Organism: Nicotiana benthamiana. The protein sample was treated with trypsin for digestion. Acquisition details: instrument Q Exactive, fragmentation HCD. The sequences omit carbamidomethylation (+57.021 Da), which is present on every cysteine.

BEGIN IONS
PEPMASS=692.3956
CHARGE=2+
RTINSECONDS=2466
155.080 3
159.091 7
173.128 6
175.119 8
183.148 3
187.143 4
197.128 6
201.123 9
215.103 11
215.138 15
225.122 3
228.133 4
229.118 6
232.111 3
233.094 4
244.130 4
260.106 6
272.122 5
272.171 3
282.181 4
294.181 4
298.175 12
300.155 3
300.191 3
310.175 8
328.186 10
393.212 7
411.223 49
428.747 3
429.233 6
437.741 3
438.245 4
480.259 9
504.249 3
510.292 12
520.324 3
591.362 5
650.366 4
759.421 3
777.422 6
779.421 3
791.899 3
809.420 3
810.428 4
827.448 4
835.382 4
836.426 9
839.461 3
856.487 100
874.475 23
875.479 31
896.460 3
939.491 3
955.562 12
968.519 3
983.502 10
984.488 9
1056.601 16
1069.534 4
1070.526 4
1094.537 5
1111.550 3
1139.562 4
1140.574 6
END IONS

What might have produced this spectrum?
[Acetyl]-ATLTVPSVLTSPR [firm]

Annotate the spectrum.
173.128 = internal TV-CO, 175.119 = y1+, 187.143 = internal TL-CO, 197.128 = internal VP, 201.123 = internal TV, 215.103 = b2+, 215.138 = internal TL, 272.171 = y2+, 298.175 = internal TVP, 300.191 = a3+, 310.175 = b3-H2O+, 328.186 = b3+, 411.223 = b4-H2O+, 428.747 = y8++, 429.233 = b4+, 510.292 = b5-H2O+, 839.461 = y8-NH3+, 856.487 = y8+, 955.562 = y9+, 1056.601 = y10+

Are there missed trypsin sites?
It has none.

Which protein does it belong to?
Annexin (LOC104228987, A0A1U7WIT7, Nicotiana sylvestris), residues 2 to 14.

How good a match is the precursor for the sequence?
From the calculated m/z, 692.3957, an error of -0.2 ppm follows.

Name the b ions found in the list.
b2, b3 and b4.